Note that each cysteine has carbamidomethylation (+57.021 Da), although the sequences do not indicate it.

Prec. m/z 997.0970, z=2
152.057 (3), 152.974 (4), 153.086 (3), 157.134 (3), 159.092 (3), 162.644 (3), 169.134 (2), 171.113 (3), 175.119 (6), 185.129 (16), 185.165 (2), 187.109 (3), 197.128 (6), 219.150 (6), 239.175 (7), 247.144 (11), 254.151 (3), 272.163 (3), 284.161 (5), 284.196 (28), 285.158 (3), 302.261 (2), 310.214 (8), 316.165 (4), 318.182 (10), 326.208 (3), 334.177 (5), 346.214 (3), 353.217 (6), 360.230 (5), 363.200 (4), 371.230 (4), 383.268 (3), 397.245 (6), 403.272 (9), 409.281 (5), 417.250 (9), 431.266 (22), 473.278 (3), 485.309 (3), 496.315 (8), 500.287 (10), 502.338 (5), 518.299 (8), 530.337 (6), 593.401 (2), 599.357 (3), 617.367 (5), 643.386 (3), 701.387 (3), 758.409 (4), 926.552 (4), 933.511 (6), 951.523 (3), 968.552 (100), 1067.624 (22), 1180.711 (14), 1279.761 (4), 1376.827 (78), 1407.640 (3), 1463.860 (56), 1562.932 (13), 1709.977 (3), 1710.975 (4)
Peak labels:
- 175.119: y1
- 363.200: y3
- 701.387: y7
- 758.409: y8
- 968.552: y10
- 1067.624: y11
- 1180.711: y12
- 1279.761: y13
- 1376.827: y14
- 1463.860: y15
- 1562.932: y16
- 1709.977: y17
- 185.129: b2
- 284.196: b3
- 431.266: b4
- 530.337: b5
- 617.367: b6
- 951.523: y10-NH3
- 599.357: b6-H2O
- 157.134: a2
- 403.272: a4
- 502.338: a5
- 169.134: internal PV-CO
- 171.113: internal AV
- 187.109: internal VS
- 197.128: internal PV
- 219.150: internal VF-CO
- 247.144: internal VF
- 254.151: internal LAS-H2O
- 272.163: internal LAS
- 284.161: internal VSP
- 310.214: internal PVL
- 316.165: internal FVS-H2O
- 318.182: internal AVF
- 334.177: internal FVS
- 346.214: internal VFV
- 397.245: internal SPVL
- 409.281: internal PVLV
- 417.250: internal AVFV
- 1710.975: y17 iso1
Top hit: LAVFVSPVLVPLGGPLASTR
ID confidence: 99%
Competing matches: nothing close
Elemental formula: C94H157N23O24
Error: +1.1 ppm
Explained intensity: 84%
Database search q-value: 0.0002
Measured neutral mass: 1992.179 Da
Residues whose order the peaks leave open: L1-A2, P11-L12, G14-A17, S18-T19

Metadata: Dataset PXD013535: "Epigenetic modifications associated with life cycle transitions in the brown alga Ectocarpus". The sample originates from Ectocarpus siliculosus. Sample details: strain: Ec32; material: histones from isolated nuclei; extract: acid-extracted histones, SDS-PAGE gel band, protease digest. Cleavage enzyme: trypsin. Spectra from Q Exactive HF-X, fragmentation method HCD.